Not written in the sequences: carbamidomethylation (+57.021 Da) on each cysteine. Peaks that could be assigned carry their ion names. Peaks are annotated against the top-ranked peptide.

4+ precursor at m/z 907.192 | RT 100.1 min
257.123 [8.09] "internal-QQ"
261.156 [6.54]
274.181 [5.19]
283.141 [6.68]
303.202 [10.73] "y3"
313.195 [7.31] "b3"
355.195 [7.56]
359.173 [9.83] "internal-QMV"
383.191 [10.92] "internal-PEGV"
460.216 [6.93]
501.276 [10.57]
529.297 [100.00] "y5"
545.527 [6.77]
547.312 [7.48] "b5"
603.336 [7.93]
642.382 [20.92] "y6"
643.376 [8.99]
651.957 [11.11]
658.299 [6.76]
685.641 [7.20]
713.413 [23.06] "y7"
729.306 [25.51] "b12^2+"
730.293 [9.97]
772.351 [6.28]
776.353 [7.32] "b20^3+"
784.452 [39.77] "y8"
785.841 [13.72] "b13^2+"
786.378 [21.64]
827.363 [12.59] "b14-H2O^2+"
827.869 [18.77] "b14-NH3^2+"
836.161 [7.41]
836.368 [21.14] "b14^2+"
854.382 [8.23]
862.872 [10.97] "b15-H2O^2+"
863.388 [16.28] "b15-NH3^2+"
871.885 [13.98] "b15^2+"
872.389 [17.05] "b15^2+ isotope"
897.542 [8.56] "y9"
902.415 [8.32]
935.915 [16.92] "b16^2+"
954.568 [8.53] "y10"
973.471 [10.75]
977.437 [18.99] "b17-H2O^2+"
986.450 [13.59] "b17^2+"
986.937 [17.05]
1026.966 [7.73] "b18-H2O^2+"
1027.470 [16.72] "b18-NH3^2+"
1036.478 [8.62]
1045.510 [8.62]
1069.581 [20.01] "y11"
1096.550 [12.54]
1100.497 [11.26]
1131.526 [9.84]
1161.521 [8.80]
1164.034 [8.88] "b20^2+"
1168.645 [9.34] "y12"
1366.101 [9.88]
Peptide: VGRPHCFQCGEEITAQTVQQMVDGIAALPEGVK
Assignment confidence: firm, 99%
Modifications: only the fixed ones | Chemical formula: C154H249N45O50S3 | Bond coverage: 18 of 32 | Source protein: UvrABC system protein A (uvrA, A0A0K2G7P1) | Precursor neutral mass: 3624.739 Da | Residues whose order the peaks leave open: V1-R3, P4-H5, C6-E12, V18-Q20, P29-E30, G31-K33

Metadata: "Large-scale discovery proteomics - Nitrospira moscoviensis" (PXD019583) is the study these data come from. In terms of species, the sample is from Nitrospira moscoviensis. Proteolysis was carried out with trypsin. Measurements were performed with Q Exactive as the instrument.